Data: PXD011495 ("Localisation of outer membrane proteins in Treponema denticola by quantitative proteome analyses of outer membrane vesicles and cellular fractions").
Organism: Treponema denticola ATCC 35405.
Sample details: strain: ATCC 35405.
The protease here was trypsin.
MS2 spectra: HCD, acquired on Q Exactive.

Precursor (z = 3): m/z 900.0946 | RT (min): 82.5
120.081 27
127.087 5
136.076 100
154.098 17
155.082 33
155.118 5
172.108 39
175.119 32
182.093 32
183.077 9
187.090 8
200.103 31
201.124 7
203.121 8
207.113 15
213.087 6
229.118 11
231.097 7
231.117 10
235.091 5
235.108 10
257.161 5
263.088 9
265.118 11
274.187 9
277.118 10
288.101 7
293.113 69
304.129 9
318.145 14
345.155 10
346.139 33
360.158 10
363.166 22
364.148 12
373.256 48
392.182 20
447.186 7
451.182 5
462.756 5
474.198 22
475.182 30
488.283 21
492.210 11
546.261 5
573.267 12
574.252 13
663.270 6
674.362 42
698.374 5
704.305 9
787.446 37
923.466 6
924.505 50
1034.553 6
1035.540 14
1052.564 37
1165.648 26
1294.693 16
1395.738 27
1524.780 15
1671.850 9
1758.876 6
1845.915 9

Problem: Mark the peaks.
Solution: 175.119: y(1) +R | 274.187: y(2) +V | 373.256: y(3) +V | 488.283: y(4) +D | 674.362: y(5) +W | 787.446: y(6) +L | 924.505: y(7) +H | 462.756: y(7)^2 | 1052.564: y(8) +Q | 1165.648: y(9) +I | 1294.693: y(10) +E | 1395.738: y(11) +T | 698.374: y(11)^2 | 1524.780: y(12) +E | 1671.850: y(13) +F | 1758.876: y(14) +S | 1845.915: y(15) +S | 923.466: y(15)^2 | 200.103: b(2) +QA | 363.166: b(3) +Y | 492.210: b(4) +E | 257.161: y(2)-17 | 1034.553: y(8)-18 | 1035.540: y(8)-17 | 182.093: b(2)-18 | 183.077: b(2)-17 | 345.155: b(3)-18 | 346.139: b(3)-17 | 474.198: b(4)-18 | 475.182: b(4)-17 | 573.267: b(5)-18 | 574.252: b(5)-17 | 704.305: b(6)-18 | 172.108: a(2) | 201.124: EV-28 internal | 203.121: VM-28 internal | 207.113: AY-28 internal | 213.087: ET-18 internal | 229.118: EV internal | 231.097: ET internal | 231.117: VM internal | 235.108: AY internal | 263.088: MM internal | 265.118: YE-28 internal | 277.118: FE internal | 293.113: YE internal | 360.158: EVM internal | 364.148: AYE internal | 392.182: YEV internal | 451.182: SSFE internal | 120.081: F immonium | 136.076: Y immonium

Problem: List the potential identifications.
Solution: QAYEVMMSSFETEIQHLWDVVR
Certainty: confident, 99%
Alternatives: nothing close